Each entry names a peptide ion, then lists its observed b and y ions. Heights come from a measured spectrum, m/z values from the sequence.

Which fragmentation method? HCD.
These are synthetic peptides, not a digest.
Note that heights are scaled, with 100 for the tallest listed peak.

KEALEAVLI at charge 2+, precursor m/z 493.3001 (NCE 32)
132.102	71	y1
245.186	60	y2
258.145	5	b2
286.158	1	b5^2
321.676	3	b6^2
329.182	3	b3
442.266	7	b4
571.309	12	b5
642.346	54	b6
741.414	100	b7
854.498	26	b8

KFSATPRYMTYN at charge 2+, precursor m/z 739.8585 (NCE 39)
133.061	59	y1
276.171	35	b2
296.124	16	y2
944.429	47	y7
1045.477	14	y8
1116.514	21	y9
1203.546	100	y10
1350.615	41	y11

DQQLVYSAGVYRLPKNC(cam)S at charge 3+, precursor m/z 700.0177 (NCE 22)
106.050	2	y1
244.093	39	b2
372.151	38	b3
485.235	30	b4
519.263	2	y8^2
584.304	16	b5
597.308	7	y10^2
605.271	5	y5
632.827	9	y11^2
676.343	23	y12^2
690.849	19	b12^2
747.367	3	b6
757.875	100	y13^2
807.409	99	y14^2
834.399	2	b7
863.951	65	y15^2
927.980	68	y16^2
997.002	3	b17^2

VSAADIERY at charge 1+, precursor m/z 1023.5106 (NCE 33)
187.108	4	b2
258.145	6	b3
338.182	36	y2
444.209	28	b5
467.225	10	y3
557.293	8	b6
580.309	100	y4
695.336	7	y5
842.437	27	b8

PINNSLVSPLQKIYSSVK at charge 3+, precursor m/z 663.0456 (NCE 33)
147.113	60	y1
211.144	89	b2
246.181	20	y2
325.187	55	b3
333.213	16	y3
412.747	11	y7^2
420.245	37	y4
439.230	20	b4
476.777	3	y8^2
526.262	38	b5
533.319	9	y9^2
581.845	90	y10^2
583.309	64	y5
625.361	82	y11^2
639.346	39	b6
674.895	31	y12^2
696.393	70	y6
731.437	24	y13^2
738.414	25	b7
774.953	30	y14^2
824.488	79	y7
831.975	27	y15^2
871.478	3	b16^2
888.996	100	y16^2
945.538	29	y17^2
952.546	49	y8
1035.583	8	b10
1065.630	21	y9
1162.683	87	y10
1249.715	94	y11
1348.783	37	y12
1461.868	5	y13

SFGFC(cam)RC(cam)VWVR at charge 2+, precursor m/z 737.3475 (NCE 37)
175.119	100	y1
235.108	36	b2
274.187	17	y2
292.129	36	b3
438.237	5	y6^2
439.198	3	b4
458.184	1	b7^2
460.267	24	y3
518.252	4	y7^2
559.335	15	y4
591.787	2	y8^2
600.758	3	b9^2
620.297	8	y9^2
693.832	2	y10^2
719.366	34	y5
755.329	10	b6
915.360	12	b7
1014.428	27	b8
1200.508	19	b9
1299.576	8	b10

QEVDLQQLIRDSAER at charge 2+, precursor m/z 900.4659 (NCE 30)
175.119	22	y1
258.108	4	b2
357.177	2	b3
462.231	36	y4
472.204	1	b4
577.258	5	y5
664.868	100	y11^2
722.381	2	y12^2
771.915	22	y13^2
1223.674	1	b10
1338.701	17	b11
1625.813	11	b14